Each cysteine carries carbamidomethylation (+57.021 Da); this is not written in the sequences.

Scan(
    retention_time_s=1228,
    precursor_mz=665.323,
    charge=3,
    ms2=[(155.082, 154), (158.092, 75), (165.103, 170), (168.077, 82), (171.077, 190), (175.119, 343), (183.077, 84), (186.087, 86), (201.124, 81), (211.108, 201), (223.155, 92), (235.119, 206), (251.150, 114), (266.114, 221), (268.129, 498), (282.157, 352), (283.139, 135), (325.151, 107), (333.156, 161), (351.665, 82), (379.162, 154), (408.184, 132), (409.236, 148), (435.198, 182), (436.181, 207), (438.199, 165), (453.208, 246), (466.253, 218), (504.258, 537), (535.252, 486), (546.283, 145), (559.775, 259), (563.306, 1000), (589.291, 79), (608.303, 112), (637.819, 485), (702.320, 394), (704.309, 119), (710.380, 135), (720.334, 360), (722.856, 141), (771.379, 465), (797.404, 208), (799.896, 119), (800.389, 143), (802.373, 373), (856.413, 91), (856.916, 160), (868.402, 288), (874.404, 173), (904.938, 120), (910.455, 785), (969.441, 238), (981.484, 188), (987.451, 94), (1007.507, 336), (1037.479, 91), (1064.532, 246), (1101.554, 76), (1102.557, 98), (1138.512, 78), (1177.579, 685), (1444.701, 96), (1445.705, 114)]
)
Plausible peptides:
1. ANFRCAMNSLPDIEEVK, probability 60%
Interpreted peaks:
ion	m/z
a_2	158.09
b_2-H2O	168.08
b_2	186.09
b_5 2+	325.15
b_3	333.16
b_6-H2O 2+	351.67
y_11 2+	637.82
b_6-H2O	702.32
y_15 2+	904.94

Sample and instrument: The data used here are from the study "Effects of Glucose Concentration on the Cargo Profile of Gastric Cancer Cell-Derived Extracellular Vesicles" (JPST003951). Sample: Mus musculus. EVs isolated from conditioned media of GAN-KP cells; proteins analysed by LC-MS/MS on a Q Exactive and searched against SwissProt Mus musculus. Recorded for this sample: strain: GAN-KP gastric cancer cells; material: extracellular vesicles from conditioned medium. Proteolysis: trypsin. Instrument used: Q Exactive.